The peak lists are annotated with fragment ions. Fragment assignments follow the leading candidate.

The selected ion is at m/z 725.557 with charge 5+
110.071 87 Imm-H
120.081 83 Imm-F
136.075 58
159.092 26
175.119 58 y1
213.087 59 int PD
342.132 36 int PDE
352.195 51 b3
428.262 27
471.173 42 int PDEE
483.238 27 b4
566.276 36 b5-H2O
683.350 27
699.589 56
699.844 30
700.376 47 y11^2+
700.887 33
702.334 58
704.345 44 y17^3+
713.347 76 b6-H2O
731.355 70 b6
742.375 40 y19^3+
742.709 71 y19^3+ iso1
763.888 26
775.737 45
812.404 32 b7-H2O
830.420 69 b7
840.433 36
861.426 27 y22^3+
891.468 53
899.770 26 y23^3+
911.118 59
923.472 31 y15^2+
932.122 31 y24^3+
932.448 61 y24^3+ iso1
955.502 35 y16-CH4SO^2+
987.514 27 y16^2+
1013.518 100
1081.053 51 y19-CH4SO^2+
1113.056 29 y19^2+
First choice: TIHMTFVPDEEVGGHQGM[Oxidation]ELFVQRPEFHALR, probability 0.90
Modified residues: oxidation on M18
Chemical formula: C161H243N45O47S2
Calculated mass: 3622.7449 Da
Intensity explained: 66%
Protein match: Aminoacylase-1 (ACY1, Q03154)
Protein positions: 138-168
Taxon: Homo sapiens

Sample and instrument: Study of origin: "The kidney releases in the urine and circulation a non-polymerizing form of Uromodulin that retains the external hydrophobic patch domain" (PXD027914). This sample is of Homo sapiens origin. Sample conditions: material: urine; method: Orbitrap Exploris 480, FAIMS 3 compensation voltages, 180 min gradient. Digestion protease: trypsin. Fragmentation: HCD.